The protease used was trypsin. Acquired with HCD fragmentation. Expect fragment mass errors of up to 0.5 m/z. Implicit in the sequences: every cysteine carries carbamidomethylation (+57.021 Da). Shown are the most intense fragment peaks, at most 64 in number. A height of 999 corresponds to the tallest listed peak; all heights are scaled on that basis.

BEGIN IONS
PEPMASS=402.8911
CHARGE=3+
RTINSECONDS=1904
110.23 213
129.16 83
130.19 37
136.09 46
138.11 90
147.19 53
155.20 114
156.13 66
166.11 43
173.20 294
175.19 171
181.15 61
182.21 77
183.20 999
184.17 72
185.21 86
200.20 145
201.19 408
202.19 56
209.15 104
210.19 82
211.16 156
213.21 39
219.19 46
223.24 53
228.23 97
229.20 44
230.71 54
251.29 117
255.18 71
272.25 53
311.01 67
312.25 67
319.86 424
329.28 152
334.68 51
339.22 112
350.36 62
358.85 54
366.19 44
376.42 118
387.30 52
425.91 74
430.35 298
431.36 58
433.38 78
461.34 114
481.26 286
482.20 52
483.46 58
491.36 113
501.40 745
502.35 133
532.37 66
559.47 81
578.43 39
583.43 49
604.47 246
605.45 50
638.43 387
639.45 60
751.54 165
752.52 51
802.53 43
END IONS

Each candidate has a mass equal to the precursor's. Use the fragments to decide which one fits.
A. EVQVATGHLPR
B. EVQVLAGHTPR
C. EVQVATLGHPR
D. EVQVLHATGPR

Candidate D. b and y ions with a match: 7 for A, 10 for B, 7 for C and 13 for D.

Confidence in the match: 0.99
Explained peaks: {"y5": 501.40, "y6++": 319.86, "a2": 201.19, "y6": 638.43, "y4": 430.35, "imm(H)": 110.23, "y1": 175.19, "y7": 751.54, "b2-H2O": 211.16, "y3": 329.28, "y5 iso1": 502.35, "y7++": 376.42, "y5++ or y7+++": 251.29, "b3-H2O": 339.22, "y8++": 425.91, "y3-NH3": 312.25, "y6 iso1": 639.45, "y4 iso1": 431.36, "y2": 272.25, "y7 iso1": 752.52}